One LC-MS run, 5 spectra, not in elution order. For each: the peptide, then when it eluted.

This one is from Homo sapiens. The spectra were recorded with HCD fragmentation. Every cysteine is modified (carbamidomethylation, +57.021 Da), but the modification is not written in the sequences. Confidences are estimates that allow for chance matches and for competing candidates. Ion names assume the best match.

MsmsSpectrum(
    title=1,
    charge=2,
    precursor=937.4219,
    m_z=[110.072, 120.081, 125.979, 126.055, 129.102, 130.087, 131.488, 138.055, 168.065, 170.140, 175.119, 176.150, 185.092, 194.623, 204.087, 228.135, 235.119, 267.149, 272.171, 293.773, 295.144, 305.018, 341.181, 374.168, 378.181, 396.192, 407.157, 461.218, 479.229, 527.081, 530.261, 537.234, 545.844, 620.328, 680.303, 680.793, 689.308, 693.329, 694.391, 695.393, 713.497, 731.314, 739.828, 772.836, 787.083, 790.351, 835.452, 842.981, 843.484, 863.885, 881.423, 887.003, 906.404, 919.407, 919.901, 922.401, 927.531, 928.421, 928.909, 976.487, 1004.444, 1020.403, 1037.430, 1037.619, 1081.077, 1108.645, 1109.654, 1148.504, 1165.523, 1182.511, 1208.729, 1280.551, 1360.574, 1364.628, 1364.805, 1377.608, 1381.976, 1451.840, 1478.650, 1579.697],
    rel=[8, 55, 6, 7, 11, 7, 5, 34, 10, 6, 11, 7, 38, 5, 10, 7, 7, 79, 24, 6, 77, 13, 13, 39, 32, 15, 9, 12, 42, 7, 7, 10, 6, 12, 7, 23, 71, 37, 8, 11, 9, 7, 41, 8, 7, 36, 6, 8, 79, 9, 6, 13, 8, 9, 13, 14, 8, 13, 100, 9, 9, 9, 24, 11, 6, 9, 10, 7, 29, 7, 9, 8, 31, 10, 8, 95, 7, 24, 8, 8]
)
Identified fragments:
mz,ion
374.168,y4
537.234,y5
693.329,y6
922.401,y8
1037.430,y9
1165.523,y10
1280.551,y11
1377.608,y12
689.308,y12²⁺
1478.650,y13
739.828,y13²⁺
1579.697,y14
790.351,y14²⁺
863.885,y15²⁺
295.144,b2
396.192,b3
1020.403,y9-NH3
1148.504,y10-NH3
1360.574,y12-NH3
680.303,y12-H2O²⁺
680.793,y12-NH3²⁺
731.314,y13-NH3²⁺
378.181,b3-H2O
479.229,b4-H2O
267.149,a2
928.421,precursor-H2O²⁺
928.909,precursor-NH3²⁺
185.092,int(PS)
341.181,int(PDK)
120.081,immonium F
Likeliest peptide: FFTTPDKDNDRYPSGN
Assignment confidence: very high, 99%
RT (min): 42.5

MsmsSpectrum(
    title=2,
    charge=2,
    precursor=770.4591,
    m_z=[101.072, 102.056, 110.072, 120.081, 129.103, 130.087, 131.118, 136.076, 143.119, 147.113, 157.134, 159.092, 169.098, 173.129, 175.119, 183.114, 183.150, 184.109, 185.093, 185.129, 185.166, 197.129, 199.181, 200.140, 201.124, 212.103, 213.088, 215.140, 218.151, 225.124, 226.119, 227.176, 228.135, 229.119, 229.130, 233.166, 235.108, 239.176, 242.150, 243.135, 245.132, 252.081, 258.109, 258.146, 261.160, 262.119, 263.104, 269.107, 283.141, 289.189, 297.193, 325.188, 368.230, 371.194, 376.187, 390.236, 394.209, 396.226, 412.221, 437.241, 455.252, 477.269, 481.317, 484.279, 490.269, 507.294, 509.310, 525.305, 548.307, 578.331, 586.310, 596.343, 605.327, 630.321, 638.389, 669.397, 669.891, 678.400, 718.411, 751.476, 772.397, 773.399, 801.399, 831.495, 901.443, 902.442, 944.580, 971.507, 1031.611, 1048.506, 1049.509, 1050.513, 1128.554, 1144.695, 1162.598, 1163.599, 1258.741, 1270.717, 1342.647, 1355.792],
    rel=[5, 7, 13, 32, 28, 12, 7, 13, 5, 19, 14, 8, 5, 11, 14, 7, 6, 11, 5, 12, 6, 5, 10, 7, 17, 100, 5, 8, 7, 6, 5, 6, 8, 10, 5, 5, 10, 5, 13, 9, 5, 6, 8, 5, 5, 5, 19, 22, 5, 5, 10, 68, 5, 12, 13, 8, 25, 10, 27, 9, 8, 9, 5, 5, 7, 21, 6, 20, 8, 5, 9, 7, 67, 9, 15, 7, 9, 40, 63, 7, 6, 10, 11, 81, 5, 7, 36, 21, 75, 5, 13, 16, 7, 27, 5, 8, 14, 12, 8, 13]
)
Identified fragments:
mz,ion
147.113,y1
218.151,y2
289.189,y3
390.236,y4
477.269,y5
548.307,y6
605.327,y7
718.411,y8
831.495,y9
944.580,y10
1031.611,y11
1144.695,y12
1258.741,y13
1355.792,y14
678.400,y14²⁺
185.129,b2
396.226,b4
509.310,b5
596.343,b6
129.103,y1-H2O
130.087,y1-NH3
200.140,y2-H2O
201.124,y2-NH3
669.397,y14-H2O²⁺
669.891,y14-NH3²⁺
578.331,b6-H2O
157.134,a2
368.230,a4
481.317,a5
169.098,int(AP)
184.109,int(PN-CO)
199.181,int(II-CO)
212.103,int(PN)
227.176,int(II)
228.135,int(NL)
242.150,int(IGA)
283.141,int(APN)
325.188,int(PNL)
412.221,int(PNLS)
525.305,int(PNLSI)
638.389,int(PNLSII)
Likeliest peptide: IAPNLSIIIGASTAAK
Assignment confidence: very high, 99%
RT (min): 81.7

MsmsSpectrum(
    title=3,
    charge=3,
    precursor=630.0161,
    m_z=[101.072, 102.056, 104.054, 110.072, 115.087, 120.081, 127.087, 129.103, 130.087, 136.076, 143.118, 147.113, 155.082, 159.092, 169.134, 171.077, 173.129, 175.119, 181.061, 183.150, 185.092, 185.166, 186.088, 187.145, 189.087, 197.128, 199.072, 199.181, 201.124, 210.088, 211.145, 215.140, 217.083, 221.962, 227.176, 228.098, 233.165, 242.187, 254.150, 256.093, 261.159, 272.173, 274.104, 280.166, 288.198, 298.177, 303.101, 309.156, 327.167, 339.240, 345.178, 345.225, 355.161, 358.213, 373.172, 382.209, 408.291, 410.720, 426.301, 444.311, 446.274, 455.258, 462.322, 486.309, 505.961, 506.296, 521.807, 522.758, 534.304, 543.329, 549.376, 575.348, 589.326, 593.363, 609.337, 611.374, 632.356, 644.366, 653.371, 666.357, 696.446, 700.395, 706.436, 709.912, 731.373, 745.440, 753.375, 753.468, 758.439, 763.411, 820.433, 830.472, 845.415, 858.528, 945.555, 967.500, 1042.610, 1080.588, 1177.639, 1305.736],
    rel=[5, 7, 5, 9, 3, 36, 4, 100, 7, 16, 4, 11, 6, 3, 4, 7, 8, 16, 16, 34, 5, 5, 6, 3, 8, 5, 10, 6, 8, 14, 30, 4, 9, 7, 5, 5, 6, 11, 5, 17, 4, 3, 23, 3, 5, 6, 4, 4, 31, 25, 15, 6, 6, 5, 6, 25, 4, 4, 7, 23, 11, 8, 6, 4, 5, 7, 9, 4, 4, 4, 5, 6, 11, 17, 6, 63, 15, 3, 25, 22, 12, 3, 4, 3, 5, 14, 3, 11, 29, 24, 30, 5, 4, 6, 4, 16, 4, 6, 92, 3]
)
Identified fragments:
mz,ion
175.119,y1
345.225,y3
446.274,y4
609.337,y5
666.357,y6
763.411,y7
382.209,y7²⁺
820.433,y8
410.720,y8²⁺
967.500,y9
1080.588,y10
1177.639,y11
589.326,y11²⁺
1305.736,y12
653.371,y12²⁺
709.912,y13²⁺
758.439,y14²⁺
217.083,b2
274.104,b3
373.172,b4
644.366,y12-H2O²⁺
199.072,b2-H2O
256.093,b3-H2O
355.161,b4-H2O
102.056,a1
189.087,a2
345.178,a4
254.150,int(GVP)
339.240,int(PLK)
358.213,int(PLF)
486.309,int(KPLF)
549.376,int(PLKPL)
696.446,int(PLKPLF)
120.081,immonium F
136.076,immonium Y
Likeliest peptide: ESGVPLKPLFGPGYTGIR
Assignment confidence: very high, 99%
RT (min): 74.4

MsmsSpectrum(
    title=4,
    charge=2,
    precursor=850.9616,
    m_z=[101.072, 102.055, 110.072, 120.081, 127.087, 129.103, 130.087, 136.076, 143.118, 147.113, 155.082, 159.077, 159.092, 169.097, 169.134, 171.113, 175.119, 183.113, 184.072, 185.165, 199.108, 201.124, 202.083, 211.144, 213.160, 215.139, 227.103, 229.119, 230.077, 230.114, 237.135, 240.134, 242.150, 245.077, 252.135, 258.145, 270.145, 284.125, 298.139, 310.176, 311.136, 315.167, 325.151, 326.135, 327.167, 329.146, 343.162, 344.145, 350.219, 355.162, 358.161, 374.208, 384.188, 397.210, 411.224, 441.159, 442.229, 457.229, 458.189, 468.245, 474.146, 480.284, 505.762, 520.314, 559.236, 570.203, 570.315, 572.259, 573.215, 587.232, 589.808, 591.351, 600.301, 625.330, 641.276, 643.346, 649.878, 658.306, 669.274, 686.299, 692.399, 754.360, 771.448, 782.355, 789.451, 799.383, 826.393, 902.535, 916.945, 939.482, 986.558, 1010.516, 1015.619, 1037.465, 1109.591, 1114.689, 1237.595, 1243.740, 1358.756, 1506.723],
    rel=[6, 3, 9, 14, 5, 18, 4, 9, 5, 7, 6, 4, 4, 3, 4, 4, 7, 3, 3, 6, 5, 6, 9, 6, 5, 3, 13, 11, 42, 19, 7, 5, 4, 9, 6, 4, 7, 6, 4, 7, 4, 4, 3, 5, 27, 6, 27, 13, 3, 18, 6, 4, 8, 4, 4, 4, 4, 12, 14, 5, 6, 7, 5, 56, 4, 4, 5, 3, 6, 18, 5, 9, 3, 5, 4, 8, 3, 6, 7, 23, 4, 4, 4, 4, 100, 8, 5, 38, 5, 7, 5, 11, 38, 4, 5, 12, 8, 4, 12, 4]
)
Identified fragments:
mz,ion
147.113,y1
310.176,y2
520.314,y4
591.351,y5
692.399,y6
789.451,y7
902.535,y8
1015.619,y9
1114.689,y10
1243.740,y11
1358.756,y12
230.077,b2
343.162,b3
458.189,b4
587.232,b5
686.299,b6
799.383,b7
129.103,y1-H2O
130.087,y1-NH3
771.448,y7-H2O
325.151,b3-H2O
326.135,b3-NH3
441.159,b4-NH3
570.203,b5-NH3
669.274,b6-NH3
782.355,b7-NH3
202.083,a2
315.167,a3
559.236,a5
658.306,a6
169.097,int(AP)
171.113,int(PT-CO)
185.165,int(VI-CO)
199.108,int(PT)
201.124,int(DI-CO)
211.144,int(IP)
213.160,int(VI)
229.119,int(DI)
245.077,int(DE)
252.135,int(PTA-H2O)
270.145,int(PTA)
344.145,int(DID)
358.161,int(IDE)
374.208,int(PLY)
457.229,int(IDEV)
480.284,int(PTAPL)
643.346,int(PTAPLY)
102.055,immonium E
136.076,immonium Y
Likeliest peptide: NDIDEVIIPTAPLYK
Assignment confidence: very high, 99%
RT (min): 80.1

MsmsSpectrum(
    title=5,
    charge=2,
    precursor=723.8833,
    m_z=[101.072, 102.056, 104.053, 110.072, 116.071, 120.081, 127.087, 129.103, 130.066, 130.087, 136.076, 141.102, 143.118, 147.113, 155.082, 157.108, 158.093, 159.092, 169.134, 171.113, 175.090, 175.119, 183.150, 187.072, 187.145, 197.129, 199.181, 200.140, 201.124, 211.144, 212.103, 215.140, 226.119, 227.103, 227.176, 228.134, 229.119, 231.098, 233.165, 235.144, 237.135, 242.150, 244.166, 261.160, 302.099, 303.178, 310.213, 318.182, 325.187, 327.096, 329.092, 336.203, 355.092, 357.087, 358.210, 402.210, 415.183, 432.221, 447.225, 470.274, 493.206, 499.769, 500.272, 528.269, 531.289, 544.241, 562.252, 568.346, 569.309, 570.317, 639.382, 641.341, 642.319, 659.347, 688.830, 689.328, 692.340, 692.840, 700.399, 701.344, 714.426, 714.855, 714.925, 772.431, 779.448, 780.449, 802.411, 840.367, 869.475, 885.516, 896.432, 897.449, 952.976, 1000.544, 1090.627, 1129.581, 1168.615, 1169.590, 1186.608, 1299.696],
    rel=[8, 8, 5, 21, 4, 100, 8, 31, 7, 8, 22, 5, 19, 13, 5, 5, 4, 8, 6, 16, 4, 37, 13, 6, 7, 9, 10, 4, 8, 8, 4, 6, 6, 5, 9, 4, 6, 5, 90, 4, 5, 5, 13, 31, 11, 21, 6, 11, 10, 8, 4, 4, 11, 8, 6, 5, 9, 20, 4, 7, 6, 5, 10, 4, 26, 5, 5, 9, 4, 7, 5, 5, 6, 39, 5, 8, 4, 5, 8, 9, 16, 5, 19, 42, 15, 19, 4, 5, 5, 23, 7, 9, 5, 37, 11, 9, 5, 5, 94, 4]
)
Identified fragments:
mz,ion
175.119,y1
303.178,y2
432.221,y3
531.289,y4
659.347,y5
772.431,y6
885.516,y7
1000.544,y8
1129.581,y9
1186.608,y10
1299.696,y11
261.160,b2
318.182,b3
447.225,b4
562.252,b5
157.108,y1-H2O
158.093,y1-NH3
641.341,y5-H2O
642.319,y5-NH3
1169.590,y10-NH3
544.241,b5-H2O
233.165,a2
143.118,int(LG-CO)
171.113,int(LG)
187.072,int(GE)
199.181,int(LL-CO)
200.140,int(QV-CO)
201.124,int(DL-CO)
227.176,int(LL)
228.134,int(QV)
229.119,int(DL)
242.150,int(LQ)
302.099,int(GED)
415.183,int(LGED)
101.072,immonium Q
102.056,immonium E
120.081,immonium F
Likeliest peptide: FLGEDLLQVEQR
Assignment confidence: very high, 99%
RT (min): 80.7